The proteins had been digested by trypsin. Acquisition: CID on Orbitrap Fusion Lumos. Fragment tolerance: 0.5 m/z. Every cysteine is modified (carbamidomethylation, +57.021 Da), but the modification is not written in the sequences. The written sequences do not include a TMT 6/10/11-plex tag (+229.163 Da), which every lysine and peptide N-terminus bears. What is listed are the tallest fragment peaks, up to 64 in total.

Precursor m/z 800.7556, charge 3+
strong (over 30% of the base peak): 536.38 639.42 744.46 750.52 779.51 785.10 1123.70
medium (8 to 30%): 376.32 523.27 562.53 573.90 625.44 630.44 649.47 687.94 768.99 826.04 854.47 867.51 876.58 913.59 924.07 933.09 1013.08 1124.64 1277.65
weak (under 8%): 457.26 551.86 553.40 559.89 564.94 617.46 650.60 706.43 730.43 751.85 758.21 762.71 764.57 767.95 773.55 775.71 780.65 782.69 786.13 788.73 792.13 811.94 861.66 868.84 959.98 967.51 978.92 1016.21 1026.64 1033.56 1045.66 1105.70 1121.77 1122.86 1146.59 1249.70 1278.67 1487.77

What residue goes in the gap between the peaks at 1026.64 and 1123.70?
The spacing comes out at 97.06. That corresponds to proline (P), residue mass 97.05.

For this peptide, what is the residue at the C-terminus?
The residue is lysine (K).

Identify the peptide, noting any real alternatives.
1) RQPSMSETMPLYTLCK | 0.99

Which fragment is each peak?
376.32: y1 +K | 536.38: y2 +C | 649.47: y3 +L | 750.52: y4 +T | 913.59: y5 +Y | 1026.64: y6 +L | 1123.70: y7 +P | 562.53: y7(2+) | 1045.66: b7 | 523.27: b7(2+) | 1146.59: b8 +T | 573.90: b8(2+) | 1277.65: b9 +M | 639.42: b9(2+) | 687.94: b10(2+) +P | 1487.77: b11 +L | 744.46: b11(2+) | 826.04: b12(2+) +Y | 876.58: b13(2+) +T | 933.09: b14(2+) +L | 1013.08: b15(2+) +C | 1105.70: y7-H2O | 564.94: b8-H2O(2+) | 630.44: b9-H2O(2+) | 867.51: b13-H2O(2+) | 924.07: b14-H2O(2+) | 650.60: y3+i | 1124.64: y7+i | 1278.67: b9+i

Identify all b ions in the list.
b7, b8, b9, b10, b11, b12, b13, b14 and b15.

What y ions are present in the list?
y1, y2, y3, y4, y5, y6 and y7.